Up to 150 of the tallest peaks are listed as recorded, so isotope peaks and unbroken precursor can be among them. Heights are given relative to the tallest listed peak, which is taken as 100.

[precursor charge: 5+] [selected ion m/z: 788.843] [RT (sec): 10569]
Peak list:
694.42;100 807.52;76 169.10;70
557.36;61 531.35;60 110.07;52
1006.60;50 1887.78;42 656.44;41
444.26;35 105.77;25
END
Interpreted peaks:
444.26 y4
557.36 y5 +L
656.44 y6 +V
531.35 b3 +(tmt)-TLS
694.42 b4 +Y
807.52 b5 +L
110.07 imm H
Assignment: (tmt)-TLSYLLPAIVHINHQPFLERGDGPIC(cam)LVLAPTR
How sure: uncertain
Observed mass: 3939.179 Da

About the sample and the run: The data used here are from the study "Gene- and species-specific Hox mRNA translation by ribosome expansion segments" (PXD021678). This sample is of Mus musculus origin. 4xS1m aptamer RNA affinity pulldown from cryomilled lysates, RNase A elution, reduction/alkylation, trypsin digestion, C18 desalting, TMT 6plex labelling; nano-UPLC C18 180 min gradient, Orbitrap Elite data-dependent top-15 HCD. Conditions of this sample: strain: FVB; material: embryo lysate; time: embryonic day 11.5; extract: 4xS1m aptamer RNA pulldown, RNase A eluate. Digestion: trypsin. The mass spectrometer used was LTQ Orbitrap Elite, with HCD as the fragmentation method. Fragments were measured at unit resolution, so match them within 0.5 m/z.